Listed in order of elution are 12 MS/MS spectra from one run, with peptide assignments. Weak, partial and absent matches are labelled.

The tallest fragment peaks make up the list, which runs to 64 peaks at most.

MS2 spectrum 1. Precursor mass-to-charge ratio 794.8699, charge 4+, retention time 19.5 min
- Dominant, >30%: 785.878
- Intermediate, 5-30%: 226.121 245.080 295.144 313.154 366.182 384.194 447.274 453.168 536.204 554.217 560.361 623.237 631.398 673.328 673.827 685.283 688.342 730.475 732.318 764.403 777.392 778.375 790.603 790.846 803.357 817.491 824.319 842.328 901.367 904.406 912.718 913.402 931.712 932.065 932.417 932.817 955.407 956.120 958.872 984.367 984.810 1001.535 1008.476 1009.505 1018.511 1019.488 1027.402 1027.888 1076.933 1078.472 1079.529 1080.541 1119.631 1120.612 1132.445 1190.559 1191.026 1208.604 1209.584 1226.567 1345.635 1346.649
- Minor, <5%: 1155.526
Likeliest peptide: PGASAGPSTAVQVHDVC[+57.0215]VC[+57.0215]QHNTAGPNC[+57.0215]ER [highly likely, 90%]
Backbone bonds with an ion: 7 of 29
Marked peaks: 732.32 y6, 803.36 y7, 904.41 y8, 226.12 b3, 313.15 b4, 384.19 b5, 688.34 b15²⁺, 295.14 b4-H2O, 366.18 b5-H2O, 790.60 precursor-NH3⁴⁺

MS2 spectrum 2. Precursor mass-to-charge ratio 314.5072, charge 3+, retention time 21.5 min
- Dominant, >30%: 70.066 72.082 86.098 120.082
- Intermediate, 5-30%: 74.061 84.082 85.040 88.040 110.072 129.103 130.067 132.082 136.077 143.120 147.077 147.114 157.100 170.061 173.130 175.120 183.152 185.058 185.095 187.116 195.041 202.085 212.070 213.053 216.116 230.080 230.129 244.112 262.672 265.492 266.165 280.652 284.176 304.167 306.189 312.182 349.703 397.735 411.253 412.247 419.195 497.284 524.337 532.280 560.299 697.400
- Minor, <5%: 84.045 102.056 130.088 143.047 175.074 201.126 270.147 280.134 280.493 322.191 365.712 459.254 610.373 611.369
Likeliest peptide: GWSSLVHR [highly likely, 90%]
Backbone bonds with an ion: 6 of 7
Marked peaks: 175.12 y1, 312.18 y2, 411.25 y3, 524.34 y4, 262.67 y4²⁺, 611.37 y5, 306.19 y5²⁺, 349.70 y6²⁺, 244.11 b2, 216.12 a2, 72.08 Imm-V, 86.10 Imm-L/I, 110.07 Imm-H

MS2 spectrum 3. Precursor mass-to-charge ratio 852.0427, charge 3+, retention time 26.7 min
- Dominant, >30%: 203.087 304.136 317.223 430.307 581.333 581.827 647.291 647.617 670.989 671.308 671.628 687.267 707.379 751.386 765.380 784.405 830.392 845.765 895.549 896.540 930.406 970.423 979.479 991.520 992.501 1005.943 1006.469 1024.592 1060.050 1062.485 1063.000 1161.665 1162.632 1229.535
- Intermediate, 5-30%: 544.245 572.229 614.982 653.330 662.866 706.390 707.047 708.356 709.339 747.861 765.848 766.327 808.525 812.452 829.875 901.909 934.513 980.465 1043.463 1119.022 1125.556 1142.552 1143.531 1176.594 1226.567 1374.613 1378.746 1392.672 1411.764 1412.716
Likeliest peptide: PGFGGPNC[+57.0215]EHGAFSC[+57.0215]PAC[+57.0215]YNQVK [about even, 60%]; something unlisted [about even, 40%]
Marked peaks: 979.48 y8

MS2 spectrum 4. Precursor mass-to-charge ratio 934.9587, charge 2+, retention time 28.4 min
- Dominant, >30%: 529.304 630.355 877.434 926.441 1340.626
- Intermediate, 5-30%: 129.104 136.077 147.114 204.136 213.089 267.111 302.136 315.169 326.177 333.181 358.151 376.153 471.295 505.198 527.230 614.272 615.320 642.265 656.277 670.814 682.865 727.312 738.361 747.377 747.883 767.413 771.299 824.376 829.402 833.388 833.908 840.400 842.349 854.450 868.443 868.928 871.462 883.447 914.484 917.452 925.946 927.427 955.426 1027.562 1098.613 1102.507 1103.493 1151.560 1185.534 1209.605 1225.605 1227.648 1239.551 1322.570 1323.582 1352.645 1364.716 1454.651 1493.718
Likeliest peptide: DPYEHEALFHTPVEGK [almost certain, 99%]
Backbone bonds with an ion: 14 of 15
Marked peaks: 147.11 y1, 204.14 y2, 333.18 y3, 529.30 y5, 630.36 y6, 767.41 y7, 914.48 y8, 1027.56 y9, 1098.61 y10, 1227.65 y11, 1364.72 y12, 682.87 y12²⁺, 747.38 y13²⁺, 877.43 y15²⁺, 213.09 b2, 376.15 b3, 505.20 b4, 642.27 b5, 771.30 b6, 842.35 b7, 955.43 b8, 1102.51 b9, 1239.55 b10, 1340.63 b11, 670.81 b11²⁺, 833.39 b14²⁺, 129.10 y1-H2O, 315.17 y3-H2O, 868.44 y15-H2O²⁺, 868.93 y15-NH3²⁺, 824.38 b14-H2O²⁺, 927.43 a8, 925.95 precursor-H2O²⁺, 926.44 precursor-NH3²⁺, 267.11 internal EH, 527.23 internal PYEH, 656.28 internal PYEHE, 727.31 internal PYEHEA, 136.08 Imm-Y, 747.88 y13²⁺ 13C

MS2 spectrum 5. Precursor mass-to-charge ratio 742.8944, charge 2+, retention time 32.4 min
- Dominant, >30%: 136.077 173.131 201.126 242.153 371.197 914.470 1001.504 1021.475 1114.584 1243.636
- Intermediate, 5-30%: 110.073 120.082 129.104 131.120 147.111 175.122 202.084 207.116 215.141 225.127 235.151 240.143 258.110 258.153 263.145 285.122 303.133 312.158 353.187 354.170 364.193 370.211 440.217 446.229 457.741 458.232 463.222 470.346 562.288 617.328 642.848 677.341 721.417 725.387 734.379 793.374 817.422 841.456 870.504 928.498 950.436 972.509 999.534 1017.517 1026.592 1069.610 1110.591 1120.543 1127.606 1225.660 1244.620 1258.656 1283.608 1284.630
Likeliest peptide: LQELSPAEEEALR [almost certain, 99%]
Backbone bonds with an ion: 7 of 12
Marked peaks: 175.12 y1, 617.33 y5, 817.42 y7, 914.47 y8, 457.74 y8²⁺, 1001.50 y9, 1114.58 y10, 1243.64 y11, 242.15 b2, 371.20 b3, 677.34 y12-H2O²⁺, 225.13 b2-NH3, 353.19 b3-H2O, 354.17 b3-NH3, 734.38 precursor-NH3²⁺, 173.13 internal LS-CO, 201.13 internal LS, 258.11 internal QE, 458.23 internal QELS

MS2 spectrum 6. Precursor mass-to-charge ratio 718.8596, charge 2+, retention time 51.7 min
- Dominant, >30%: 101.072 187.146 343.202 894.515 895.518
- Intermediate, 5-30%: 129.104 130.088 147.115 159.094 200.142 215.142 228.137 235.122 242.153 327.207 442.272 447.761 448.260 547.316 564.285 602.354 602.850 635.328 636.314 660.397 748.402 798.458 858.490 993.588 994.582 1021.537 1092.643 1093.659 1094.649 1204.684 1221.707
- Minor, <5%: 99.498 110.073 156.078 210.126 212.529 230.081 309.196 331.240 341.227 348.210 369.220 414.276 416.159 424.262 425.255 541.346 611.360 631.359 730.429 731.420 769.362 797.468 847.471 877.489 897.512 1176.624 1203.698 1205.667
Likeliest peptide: DNWYQVTQGIGR [about even, 50%]; something unlisted [about even, 50%]
Marked peaks: 631.36 y6, 730.43 y7, 858.49 y8, 1021.54 y9, 230.08 b2, 416.16 b3, 101.07 Imm-Q, 159.09 Imm-W

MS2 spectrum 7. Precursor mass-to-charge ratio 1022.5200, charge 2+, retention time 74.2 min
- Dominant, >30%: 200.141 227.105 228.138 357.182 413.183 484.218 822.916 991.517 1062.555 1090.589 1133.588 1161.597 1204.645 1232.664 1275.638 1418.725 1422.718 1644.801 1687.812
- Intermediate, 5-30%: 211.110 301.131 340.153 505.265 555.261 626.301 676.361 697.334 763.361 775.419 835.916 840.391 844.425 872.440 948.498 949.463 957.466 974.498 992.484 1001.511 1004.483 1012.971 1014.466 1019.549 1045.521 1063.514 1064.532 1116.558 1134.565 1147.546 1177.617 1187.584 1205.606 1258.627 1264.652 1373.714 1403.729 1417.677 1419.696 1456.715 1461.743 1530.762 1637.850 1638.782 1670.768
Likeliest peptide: NLEPEWAAAASEVK[+43.0058]EQTK [highly likely, 85%]; NLEPEWAAAASEVKEQTK[+43.0058] [less likely, 5%]
Localization is not certain.
Backbone bonds with an ion: 12 of 17
Marked peaks, assuming the first: 505.27 y4, 676.36 y5, 775.42 y6, 991.52 y8, 1062.56 y9, 1133.59 y10, 1204.65 y11, 1275.64 y12, 1461.74 y13, 1687.81 y15, 844.43 y15²⁺, 228.14 b2, 357.18 b3, 840.39 b7, 949.46 b17²⁺, 974.50 y8-NH3, 1045.52 y9-NH3, 1116.56 y10-NH3, 1187.58 y11-NH3, 1258.63 y12-NH3, 835.92 y15-NH3²⁺, 211.11 b2-NH3, 340.15 b3-NH3, 200.14 a2, 227.11 internal EP, 413.18 internal PEW, 555.26 internal PEWAA, 626.30 internal PEWAAA

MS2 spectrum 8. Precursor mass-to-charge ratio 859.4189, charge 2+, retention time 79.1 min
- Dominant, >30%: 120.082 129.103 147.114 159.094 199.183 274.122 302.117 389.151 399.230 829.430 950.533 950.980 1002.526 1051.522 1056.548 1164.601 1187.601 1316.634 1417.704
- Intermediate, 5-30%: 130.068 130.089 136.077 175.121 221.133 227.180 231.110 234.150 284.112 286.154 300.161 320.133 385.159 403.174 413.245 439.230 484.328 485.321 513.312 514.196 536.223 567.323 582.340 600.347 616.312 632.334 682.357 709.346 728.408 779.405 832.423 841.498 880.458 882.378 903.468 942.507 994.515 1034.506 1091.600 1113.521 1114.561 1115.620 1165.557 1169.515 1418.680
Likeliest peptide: DGFSFIGNTGPYEVSK [highly likely, 90%]
Backbone bonds with an ion: 8 of 15
Marked peaks: 147.11 y1, 234.15 y2, 779.41 y7, 880.46 y8, 994.52 y9, 1051.52 y10, 1164.60 y11, 320.13 b3, 129.10 y1-H2O, 130.09 y1-NH3, 1034.51 y10-NH3, 302.12 b3-H2O, 389.15 b4-H2O, 536.22 b5-H2O, 120.08 Imm-F, 136.08 Imm-Y

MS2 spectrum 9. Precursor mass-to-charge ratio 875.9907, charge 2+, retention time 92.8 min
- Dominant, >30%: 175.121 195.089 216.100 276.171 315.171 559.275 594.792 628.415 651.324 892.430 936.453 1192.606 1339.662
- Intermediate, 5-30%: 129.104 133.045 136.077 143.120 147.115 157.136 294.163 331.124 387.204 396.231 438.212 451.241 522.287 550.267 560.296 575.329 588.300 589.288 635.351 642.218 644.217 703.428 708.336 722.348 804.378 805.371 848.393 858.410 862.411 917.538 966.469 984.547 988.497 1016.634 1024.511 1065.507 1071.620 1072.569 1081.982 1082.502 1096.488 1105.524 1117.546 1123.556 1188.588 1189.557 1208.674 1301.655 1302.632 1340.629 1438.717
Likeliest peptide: SQDVLHSWAVPTLGLK [about even, 45%]; something unlisted [about even, 55%]
Marked peaks: 147.12 y1, 628.42 y6, 1071.62 y10, 1208.67 y11, 216.10 b2, 331.12 b3, 1123.56 b10, 129.10 y1-H2O, 1105.52 b10-H2O

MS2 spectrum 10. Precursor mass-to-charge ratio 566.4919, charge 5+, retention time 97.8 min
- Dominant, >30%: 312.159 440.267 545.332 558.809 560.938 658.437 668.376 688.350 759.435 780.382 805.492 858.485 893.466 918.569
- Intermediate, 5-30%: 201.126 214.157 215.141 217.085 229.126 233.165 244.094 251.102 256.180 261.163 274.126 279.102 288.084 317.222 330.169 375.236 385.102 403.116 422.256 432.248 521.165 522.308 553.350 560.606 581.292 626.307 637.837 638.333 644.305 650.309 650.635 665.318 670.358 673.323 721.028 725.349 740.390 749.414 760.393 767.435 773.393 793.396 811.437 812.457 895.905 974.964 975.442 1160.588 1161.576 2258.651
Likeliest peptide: RVPSIDVLC[+57.0215]NEFHTPHDAAFFLSR [highly likely, 90%]
Backbone bonds with an ion: 11 of 23
Marked peaks: 375.24 y3, 522.31 y4, 811.44 y7, 1160.59 y10, 773.39 y13²⁺, 974.96 y16²⁺, 650.31 y16³⁺, 721.03 y18³⁺, 256.18 b2, 440.27 b4, 553.35 b5, 668.38 b6, 767.44 b7, 673.32 b17³⁺, 422.26 b4-H2O, 432.25 b8-NH3²⁺

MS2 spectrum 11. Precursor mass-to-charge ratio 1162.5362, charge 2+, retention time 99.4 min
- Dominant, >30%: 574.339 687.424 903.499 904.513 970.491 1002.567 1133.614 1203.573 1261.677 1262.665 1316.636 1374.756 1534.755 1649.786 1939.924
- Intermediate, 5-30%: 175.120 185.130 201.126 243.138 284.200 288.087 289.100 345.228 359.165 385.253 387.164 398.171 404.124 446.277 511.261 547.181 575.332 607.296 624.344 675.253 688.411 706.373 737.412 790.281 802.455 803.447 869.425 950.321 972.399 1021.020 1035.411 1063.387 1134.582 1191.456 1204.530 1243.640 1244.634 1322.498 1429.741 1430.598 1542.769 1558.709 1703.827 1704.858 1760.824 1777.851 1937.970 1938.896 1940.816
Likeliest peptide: DNGDVCQDCIQMVTDIQTAVR [almost certain, 98%]
Backbone bonds with an ion: 11 of 20
Marked peaks: 175.12 y1, 345.23 y3, 446.28 y4, 574.34 y5, 687.42 y6, 802.46 y7, 903.50 y8, 1002.57 y9, 1133.61 y10, 1261.68 y11, 1374.76 y12, 950.32 b9, 1063.39 b10, 1191.46 b11, 1322.50 b12, 1244.63 y11-NH3, 1703.83 y15-NH3, 201.13 internal VT

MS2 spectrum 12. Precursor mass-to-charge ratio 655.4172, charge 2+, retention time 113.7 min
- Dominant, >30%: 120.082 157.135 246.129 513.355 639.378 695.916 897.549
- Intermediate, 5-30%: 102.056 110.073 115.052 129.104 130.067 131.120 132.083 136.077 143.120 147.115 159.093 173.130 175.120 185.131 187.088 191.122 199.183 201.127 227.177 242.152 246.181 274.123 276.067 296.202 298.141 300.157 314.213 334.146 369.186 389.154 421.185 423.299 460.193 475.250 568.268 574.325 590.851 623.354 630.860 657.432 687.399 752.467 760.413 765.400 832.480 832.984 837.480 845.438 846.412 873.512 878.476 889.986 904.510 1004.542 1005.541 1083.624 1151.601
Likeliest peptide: LLSVPLLVVDNK [highly likely, 85%]; something unlisted [less likely, 15%]
Backbone bonds with an ion: 7 of 11
Marked peaks: 147.12 y1, 475.25 y4, 574.33 y5, 687.40 y6, 897.55 y8, 1083.62 y10, 227.18 b2, 314.21 b3, 129.10 y1-H2O, 296.20 b3-H2O, 199.18 a2

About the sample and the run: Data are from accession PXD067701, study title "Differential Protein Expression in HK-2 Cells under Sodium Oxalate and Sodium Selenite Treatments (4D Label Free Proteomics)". The biological source of the sample is Homo sapiens. Sample conditions: strain: HK-2; material: cells; treatment: sodium oxalate. Digested with trypsin. MS2 spectra: HCD, acquired on Q Exactive.